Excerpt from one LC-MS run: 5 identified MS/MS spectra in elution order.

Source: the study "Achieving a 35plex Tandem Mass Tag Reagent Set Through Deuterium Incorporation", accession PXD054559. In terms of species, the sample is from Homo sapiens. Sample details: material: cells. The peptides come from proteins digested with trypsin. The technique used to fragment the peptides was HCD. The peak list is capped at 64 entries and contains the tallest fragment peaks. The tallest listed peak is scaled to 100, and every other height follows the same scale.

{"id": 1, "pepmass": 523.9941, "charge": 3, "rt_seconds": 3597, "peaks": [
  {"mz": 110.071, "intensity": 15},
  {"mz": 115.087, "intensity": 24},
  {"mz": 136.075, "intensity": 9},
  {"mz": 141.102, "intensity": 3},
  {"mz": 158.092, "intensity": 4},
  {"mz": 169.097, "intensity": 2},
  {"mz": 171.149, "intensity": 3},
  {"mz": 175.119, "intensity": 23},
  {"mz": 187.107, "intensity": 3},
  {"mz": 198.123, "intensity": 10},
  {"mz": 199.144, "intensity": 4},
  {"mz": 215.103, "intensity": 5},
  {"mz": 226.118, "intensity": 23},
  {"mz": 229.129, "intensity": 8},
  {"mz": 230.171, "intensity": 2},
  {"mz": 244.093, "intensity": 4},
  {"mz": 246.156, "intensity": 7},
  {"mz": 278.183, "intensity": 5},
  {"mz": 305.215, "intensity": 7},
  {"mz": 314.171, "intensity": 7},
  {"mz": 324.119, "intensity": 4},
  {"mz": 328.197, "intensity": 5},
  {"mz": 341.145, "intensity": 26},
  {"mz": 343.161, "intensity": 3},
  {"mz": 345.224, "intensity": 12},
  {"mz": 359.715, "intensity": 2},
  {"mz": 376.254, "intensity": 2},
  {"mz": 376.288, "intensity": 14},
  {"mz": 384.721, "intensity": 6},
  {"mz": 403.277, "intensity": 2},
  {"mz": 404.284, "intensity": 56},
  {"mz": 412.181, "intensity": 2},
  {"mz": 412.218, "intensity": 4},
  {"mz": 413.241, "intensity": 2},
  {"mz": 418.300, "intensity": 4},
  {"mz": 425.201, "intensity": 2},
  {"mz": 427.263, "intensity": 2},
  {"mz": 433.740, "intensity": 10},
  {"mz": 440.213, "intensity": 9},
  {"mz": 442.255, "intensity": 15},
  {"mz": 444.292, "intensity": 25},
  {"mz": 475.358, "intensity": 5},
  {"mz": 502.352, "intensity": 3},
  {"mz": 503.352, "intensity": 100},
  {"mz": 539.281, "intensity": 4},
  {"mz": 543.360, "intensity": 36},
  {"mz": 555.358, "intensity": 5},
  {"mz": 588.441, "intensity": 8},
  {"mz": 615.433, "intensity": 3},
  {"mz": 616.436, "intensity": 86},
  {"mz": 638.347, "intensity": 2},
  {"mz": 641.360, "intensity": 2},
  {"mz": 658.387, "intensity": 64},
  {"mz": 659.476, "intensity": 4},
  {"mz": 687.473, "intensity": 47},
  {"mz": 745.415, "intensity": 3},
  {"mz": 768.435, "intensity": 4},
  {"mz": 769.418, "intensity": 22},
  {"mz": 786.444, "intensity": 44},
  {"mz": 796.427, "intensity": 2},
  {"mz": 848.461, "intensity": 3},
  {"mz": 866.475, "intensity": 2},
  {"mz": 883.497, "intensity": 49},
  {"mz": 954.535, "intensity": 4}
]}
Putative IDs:
#1 (tmtpro)-VVLAPQDVVVAR: 99%
Annotation:
m/z 175.12: y1
m/z 246.16: y2
m/z 345.22: y3
m/z 444.29: y4
m/z 543.36: y5
m/z 658.39: y6
m/z 786.44: y7
m/z 883.50: y8
m/z 442.26: y8(2+)
m/z 954.54: y9
m/z 404.28: b1
m/z 503.35: b2
m/z 616.44: b3
m/z 687.47: b4
m/z 158.09: y1-17
m/z 229.13: y2-17
m/z 328.20: y3-17
m/z 427.26: y4-17
m/z 641.36: y6-17
m/z 768.44: y7-18
m/z 769.42: y7-17
m/z 384.72: y7-18(2+)
m/z 866.48: y8-17
m/z 433.74: y8-17(2+)
m/z 376.29: a1
m/z 475.36: a2
m/z 588.44: a3
m/z 659.48: a4
m/z 141.10: int(AP-28)
m/z 169.10: int(AP)
m/z 171.15: int(VV-28)
m/z 187.11: int(DV-28)
m/z 198.12: int(PQ-28)
m/z 199.14: int(VV)
m/z 215.10: int(DV)
m/z 226.12: int(PQ)
m/z 244.09: int(QD)
m/z 314.17: int(DVV)
m/z 341.15: int(PQD)
m/z 343.16: int(QDV)
m/z 412.18: int(APQD)
m/z 413.24: int(DVVV)
m/z 440.21: int(PQDV)
m/z 539.28: int(PQDVV)
m/z 638.35: int(PQDVVV)
m/z 305.22: tag ion

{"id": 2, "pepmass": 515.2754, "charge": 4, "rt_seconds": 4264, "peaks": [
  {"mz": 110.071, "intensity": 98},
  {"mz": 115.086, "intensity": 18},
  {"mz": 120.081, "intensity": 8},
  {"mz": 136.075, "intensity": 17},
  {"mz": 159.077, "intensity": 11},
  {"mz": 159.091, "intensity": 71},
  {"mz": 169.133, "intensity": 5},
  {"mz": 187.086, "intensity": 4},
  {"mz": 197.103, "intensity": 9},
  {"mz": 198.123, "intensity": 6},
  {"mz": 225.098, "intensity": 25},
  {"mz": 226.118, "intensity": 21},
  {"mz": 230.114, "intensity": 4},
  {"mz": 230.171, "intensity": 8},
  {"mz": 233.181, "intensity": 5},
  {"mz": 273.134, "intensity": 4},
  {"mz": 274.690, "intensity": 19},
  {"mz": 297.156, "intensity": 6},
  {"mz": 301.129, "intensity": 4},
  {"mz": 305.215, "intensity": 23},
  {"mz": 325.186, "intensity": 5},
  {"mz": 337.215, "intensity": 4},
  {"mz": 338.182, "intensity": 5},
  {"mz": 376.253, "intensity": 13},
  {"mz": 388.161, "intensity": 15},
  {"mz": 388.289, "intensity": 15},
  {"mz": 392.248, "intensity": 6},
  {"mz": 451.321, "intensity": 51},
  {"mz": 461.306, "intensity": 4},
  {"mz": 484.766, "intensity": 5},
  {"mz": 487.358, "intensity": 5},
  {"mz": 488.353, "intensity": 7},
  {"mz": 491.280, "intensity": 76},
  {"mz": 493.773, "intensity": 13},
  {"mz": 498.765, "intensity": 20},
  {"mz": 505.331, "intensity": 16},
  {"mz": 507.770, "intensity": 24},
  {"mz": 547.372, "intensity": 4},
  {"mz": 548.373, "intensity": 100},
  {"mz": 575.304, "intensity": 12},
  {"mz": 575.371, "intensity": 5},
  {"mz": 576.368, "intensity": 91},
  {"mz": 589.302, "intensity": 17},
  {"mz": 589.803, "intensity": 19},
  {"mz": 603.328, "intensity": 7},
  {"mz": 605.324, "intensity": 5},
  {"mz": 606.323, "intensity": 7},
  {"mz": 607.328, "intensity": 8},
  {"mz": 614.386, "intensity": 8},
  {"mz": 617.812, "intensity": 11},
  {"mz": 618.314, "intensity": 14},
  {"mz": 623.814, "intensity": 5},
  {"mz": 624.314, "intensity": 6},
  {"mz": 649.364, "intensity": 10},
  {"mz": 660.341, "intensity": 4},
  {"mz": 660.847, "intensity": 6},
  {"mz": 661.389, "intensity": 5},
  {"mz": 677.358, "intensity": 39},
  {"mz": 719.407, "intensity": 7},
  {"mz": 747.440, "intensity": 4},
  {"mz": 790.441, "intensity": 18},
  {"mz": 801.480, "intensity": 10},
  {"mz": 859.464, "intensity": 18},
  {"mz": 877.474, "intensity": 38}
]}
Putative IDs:
#1 (tmtpro)-ADWLSHYWM(ox)PK(tmtpro): 99%
Annotation:
m/z 451.32: y1
m/z 548.37: y2
m/z 274.69: y2(2+)
m/z 376.25: b1
m/z 491.28: b2
m/z 677.36: b3
m/z 790.44: b4
m/z 877.47: b5
m/z 507.77: b6(2+)
m/z 589.30: b7(2+)
m/z 859.46: b5-18
m/z 498.77: b6-18(2+)
m/z 649.36: a3
m/z 197.10: int(SH-28)
m/z 225.10: int(SH)
m/z 273.13: int(HY-28)
m/z 301.13: int(HY)
m/z 338.18: int(LSH)
m/z 388.16: int(SHY)
m/z 110.07: immonium H
m/z 136.08: immonium Y
m/z 159.09: immonium W
m/z 305.22: tag ion
m/z 589.80: b7(2+)+i

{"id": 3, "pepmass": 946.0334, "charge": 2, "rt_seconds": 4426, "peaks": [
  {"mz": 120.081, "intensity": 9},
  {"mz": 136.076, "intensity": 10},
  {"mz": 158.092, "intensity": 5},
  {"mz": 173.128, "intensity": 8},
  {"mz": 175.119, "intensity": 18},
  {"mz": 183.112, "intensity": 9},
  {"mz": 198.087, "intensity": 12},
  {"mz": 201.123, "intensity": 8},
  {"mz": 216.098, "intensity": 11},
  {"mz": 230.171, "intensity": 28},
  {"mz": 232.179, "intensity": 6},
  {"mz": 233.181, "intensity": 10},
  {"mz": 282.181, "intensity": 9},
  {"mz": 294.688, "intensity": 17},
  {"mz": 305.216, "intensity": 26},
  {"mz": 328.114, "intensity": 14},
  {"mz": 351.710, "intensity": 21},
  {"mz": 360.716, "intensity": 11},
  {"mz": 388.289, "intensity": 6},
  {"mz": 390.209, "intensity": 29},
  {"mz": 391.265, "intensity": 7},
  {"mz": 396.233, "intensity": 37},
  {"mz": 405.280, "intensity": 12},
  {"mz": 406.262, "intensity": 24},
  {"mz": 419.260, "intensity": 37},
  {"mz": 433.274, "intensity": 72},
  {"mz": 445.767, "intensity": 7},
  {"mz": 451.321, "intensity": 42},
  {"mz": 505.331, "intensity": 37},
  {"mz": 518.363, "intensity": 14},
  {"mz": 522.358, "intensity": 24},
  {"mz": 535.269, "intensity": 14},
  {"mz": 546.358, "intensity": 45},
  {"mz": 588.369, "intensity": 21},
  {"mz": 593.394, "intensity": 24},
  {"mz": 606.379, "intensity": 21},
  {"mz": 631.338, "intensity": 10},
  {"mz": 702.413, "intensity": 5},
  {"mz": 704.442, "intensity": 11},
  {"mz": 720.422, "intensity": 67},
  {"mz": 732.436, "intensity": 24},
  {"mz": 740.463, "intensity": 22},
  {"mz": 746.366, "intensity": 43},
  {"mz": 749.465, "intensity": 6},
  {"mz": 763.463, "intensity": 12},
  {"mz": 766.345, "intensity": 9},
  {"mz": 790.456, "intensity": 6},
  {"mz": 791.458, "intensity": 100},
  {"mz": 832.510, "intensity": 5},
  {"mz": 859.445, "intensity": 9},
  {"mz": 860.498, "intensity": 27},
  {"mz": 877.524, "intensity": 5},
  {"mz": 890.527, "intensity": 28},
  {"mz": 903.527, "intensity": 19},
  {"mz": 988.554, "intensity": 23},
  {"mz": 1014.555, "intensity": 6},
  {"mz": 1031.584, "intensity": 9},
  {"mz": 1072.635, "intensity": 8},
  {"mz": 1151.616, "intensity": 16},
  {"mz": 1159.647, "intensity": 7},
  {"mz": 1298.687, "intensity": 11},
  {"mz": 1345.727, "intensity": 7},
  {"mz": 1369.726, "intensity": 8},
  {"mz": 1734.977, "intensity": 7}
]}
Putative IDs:
#1 (tmtpro)-QIWQQYFAAK(tmtpro): 90%
Annotation:
m/z 451.32: y1
m/z 522.36: y2
m/z 593.39: y3
m/z 740.46: y4
m/z 903.53: y5
m/z 1031.58: y6
m/z 1159.65: y7
m/z 1345.73: y8
m/z 433.27: b1
m/z 546.36: b2
m/z 732.44: b3
m/z 860.50: b4
m/z 988.55: b5
m/z 1151.62: b6
m/z 1298.69: b7
m/z 1369.73: b8
m/z 505.33: y2-17
m/z 1014.56: y6-17
m/z 405.28: a1
m/z 518.36: a2
m/z 704.44: a3
m/z 120.08: immonium F
m/z 136.08: immonium Y
m/z 305.22: tag ion

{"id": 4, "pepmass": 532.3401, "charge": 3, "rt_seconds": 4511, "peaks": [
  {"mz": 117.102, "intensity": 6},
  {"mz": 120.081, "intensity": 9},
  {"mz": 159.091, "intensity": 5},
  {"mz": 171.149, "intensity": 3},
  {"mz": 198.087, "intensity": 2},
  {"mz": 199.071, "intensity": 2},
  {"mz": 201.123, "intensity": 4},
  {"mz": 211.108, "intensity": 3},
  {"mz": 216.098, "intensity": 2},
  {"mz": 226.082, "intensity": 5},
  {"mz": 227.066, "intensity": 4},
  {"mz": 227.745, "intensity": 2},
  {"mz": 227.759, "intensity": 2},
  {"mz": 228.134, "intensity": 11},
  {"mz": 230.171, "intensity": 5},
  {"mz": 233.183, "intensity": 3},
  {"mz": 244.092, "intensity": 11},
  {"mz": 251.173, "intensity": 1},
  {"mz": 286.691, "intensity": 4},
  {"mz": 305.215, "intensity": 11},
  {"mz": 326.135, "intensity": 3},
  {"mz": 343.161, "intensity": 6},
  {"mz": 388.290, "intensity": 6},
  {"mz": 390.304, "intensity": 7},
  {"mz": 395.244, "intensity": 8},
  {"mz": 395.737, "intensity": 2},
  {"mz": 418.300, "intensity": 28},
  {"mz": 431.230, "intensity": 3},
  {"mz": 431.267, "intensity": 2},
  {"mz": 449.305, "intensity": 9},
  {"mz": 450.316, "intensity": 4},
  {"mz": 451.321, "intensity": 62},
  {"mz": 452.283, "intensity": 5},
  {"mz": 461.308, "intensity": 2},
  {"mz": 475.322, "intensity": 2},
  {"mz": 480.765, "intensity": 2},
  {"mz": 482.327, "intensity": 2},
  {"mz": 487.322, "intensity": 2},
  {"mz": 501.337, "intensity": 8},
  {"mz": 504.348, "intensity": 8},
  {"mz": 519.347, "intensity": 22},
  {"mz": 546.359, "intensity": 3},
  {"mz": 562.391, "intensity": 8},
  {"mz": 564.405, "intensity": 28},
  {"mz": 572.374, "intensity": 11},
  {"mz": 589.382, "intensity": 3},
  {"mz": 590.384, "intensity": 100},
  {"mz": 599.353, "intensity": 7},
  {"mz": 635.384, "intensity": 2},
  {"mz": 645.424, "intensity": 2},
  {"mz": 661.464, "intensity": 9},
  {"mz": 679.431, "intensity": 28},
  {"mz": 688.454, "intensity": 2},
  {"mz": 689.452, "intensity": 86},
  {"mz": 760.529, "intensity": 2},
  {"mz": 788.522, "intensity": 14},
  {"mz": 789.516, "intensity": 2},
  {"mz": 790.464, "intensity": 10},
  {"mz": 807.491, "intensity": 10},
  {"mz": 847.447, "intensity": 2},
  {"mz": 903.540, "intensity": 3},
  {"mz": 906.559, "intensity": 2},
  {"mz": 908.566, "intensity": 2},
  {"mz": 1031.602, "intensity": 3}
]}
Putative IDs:
#1 (tmtpro)-LTAVVQDLK(tmtpro): 99%
Annotation:
m/z 451.32: y1
m/z 564.41: y2
m/z 679.43: y3
m/z 807.49: y4
m/z 906.56: y5
m/z 418.30: b1
m/z 519.35: b2
m/z 590.38: b3
m/z 689.45: b4
m/z 788.52: b5
m/z 1031.60: b7
m/z 790.46: y4-17
m/z 395.24: y4-18(2+)
m/z 395.74: y4-17(2+)
m/z 501.34: b2-18
m/z 572.37: b3-18
m/z 390.30: a1
m/z 562.39: a3
m/z 760.53: a5
m/z 216.10: int(QD-28)
m/z 228.13: int(VQ)
m/z 244.09: int(QD)
m/z 343.16: int(VQD)
m/z 305.22: tag ion

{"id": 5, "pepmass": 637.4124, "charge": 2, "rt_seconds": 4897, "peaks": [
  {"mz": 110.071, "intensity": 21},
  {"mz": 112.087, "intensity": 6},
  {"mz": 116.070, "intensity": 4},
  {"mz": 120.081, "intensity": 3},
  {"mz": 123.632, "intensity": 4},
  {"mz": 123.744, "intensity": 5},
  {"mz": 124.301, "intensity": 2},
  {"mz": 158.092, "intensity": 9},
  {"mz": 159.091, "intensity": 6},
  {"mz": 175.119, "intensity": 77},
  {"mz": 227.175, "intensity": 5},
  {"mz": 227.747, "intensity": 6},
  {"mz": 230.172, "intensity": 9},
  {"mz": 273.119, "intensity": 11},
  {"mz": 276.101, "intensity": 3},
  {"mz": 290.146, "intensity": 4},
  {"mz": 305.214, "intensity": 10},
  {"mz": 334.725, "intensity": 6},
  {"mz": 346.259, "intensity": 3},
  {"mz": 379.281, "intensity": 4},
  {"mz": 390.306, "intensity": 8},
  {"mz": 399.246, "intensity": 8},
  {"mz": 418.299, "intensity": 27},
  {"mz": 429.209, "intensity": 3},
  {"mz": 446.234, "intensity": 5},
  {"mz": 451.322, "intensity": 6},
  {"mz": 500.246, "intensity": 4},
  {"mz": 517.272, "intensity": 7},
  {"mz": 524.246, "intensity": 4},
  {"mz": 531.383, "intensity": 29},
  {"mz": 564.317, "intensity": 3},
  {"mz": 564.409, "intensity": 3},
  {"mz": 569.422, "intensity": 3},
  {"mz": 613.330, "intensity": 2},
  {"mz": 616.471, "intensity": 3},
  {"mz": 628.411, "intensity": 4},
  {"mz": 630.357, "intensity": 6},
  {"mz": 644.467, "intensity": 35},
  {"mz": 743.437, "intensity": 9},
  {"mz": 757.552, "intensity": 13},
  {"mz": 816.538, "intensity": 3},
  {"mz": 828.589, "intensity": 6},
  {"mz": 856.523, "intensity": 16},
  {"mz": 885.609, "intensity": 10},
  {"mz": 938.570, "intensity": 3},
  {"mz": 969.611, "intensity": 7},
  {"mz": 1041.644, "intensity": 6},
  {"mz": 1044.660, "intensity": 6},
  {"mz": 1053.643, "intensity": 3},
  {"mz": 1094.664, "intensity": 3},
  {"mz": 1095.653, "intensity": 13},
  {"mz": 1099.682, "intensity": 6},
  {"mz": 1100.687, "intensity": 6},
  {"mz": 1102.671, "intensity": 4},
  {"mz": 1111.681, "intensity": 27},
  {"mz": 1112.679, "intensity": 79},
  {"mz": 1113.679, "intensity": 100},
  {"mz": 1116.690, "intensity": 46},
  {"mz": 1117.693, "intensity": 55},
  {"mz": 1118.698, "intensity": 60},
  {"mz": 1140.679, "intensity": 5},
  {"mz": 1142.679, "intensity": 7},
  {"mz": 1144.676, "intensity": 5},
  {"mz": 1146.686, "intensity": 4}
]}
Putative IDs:
#1 (tmtpro)-LLLLAGVDR: 99%
Annotation:
m/z 175.12: y1
m/z 290.15: y2
m/z 446.23: y4
m/z 517.27: y5
m/z 630.36: y6
m/z 743.44: y7
m/z 856.52: y8
m/z 418.30: b1
m/z 531.38: b2
m/z 644.47: b3
m/z 757.55: b4
m/z 828.59: b5
m/z 885.61: b6
m/z 158.09: y1-17
m/z 273.12: y2-17
m/z 429.21: y4-17
m/z 500.25: y5-17
m/z 613.33: y6-17
m/z 390.31: a1
m/z 616.47: a3
m/z 628.41: prec-18(2+)
m/z 112.09: immonium R-17
m/z 305.21: tag ion